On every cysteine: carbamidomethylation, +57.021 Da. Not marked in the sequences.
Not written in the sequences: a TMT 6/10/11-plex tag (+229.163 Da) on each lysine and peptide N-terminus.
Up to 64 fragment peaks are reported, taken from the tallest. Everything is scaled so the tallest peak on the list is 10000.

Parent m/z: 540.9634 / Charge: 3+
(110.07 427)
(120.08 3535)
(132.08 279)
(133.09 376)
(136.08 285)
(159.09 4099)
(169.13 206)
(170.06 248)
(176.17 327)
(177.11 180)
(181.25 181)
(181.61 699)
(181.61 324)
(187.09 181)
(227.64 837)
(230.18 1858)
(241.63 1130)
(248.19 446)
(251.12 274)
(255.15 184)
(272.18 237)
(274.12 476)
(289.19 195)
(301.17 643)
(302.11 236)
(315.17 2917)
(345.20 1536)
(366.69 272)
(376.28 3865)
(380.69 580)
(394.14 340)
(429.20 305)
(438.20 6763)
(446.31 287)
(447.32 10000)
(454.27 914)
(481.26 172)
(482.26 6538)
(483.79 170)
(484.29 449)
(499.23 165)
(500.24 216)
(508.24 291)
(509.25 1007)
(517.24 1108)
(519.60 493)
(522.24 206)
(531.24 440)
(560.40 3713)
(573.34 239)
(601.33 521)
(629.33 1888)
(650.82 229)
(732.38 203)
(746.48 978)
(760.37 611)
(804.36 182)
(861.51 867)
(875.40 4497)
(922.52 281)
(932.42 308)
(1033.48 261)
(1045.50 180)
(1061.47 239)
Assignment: DHFMDWLAK
Reliability: 99%
PTMs: only the fixed ones
Chemical formula: C70[13C]8H115N15[15N]2O18S
Precursor error: +9.1 ppm
Explained intensity: 80%
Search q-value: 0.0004
Taxon: Escherichia coli
Precursor neutral mass: 1619.868 Da
Termini: one end was not made by the enzyme
Order not shown by the fragments: none
Fragment matches: 376.28: y1 +K; 447.32: y2 +A; 560.40: y3 +L; 746.48: y4 +W; 861.51: y5 +D; 345.20: b1 +D; 482.26: b2 +H; 241.63: b2++; 629.33: b3 +F; 315.17: b3++; 760.37: b4 +M; 380.69: b4++; 875.40: b5 +D; 438.20: b5++; 1061.47: b6 +W; 531.24: b6++; 429.20: b5-H2O++; 522.24: b6-H2O++; 454.27: a2; 601.33: a3; 732.38: a4; 1033.48: a6; 274.12: internal DW-CO; 302.11: internal DW; 110.07: Imm-H; 120.08: Imm-F; 159.09: Imm-W

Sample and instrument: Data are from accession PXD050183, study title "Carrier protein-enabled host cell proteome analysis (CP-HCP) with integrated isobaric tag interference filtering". The sample was prepared from Escherichia coli. Protease for the digest: trypsin. Acquired on Orbitrap Fusion with HCD.